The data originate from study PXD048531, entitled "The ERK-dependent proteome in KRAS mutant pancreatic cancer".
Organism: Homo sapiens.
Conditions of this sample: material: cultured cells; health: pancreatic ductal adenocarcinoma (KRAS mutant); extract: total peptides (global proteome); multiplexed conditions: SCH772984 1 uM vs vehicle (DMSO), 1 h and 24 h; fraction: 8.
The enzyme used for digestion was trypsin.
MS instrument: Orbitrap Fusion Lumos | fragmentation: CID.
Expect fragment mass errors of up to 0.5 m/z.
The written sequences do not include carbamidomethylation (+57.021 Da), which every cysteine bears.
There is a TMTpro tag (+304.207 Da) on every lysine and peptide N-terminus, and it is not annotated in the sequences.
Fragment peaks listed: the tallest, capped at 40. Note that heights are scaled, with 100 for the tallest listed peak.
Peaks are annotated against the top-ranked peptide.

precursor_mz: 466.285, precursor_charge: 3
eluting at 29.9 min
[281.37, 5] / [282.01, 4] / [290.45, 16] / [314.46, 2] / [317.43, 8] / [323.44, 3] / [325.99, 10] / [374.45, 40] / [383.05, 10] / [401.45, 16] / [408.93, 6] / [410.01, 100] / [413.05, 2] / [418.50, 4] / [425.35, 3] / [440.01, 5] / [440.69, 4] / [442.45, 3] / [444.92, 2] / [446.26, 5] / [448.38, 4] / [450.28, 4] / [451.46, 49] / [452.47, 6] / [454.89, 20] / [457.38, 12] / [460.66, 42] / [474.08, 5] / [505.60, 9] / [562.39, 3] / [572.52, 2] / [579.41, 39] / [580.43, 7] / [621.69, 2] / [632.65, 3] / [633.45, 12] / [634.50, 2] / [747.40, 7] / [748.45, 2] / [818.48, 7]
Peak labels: 290.45: y2++, 325.99: y3++, 374.45: b4++, 410.01: b5++, 451.46: y1+, 452.47: y1+ isotope, 460.66: prec-H2O+++, 562.39: y2-NH3+, 579.41: y2+, 580.43: y2+ isotope, 633.45: y3-NH3+, 747.40: b4+, 748.45: b4+ isotope, 818.48: b5+
Leading candidate: NTNIAQK
Posterior probability: 40%
Other possibilities: SLQNAQK (confidence 20%)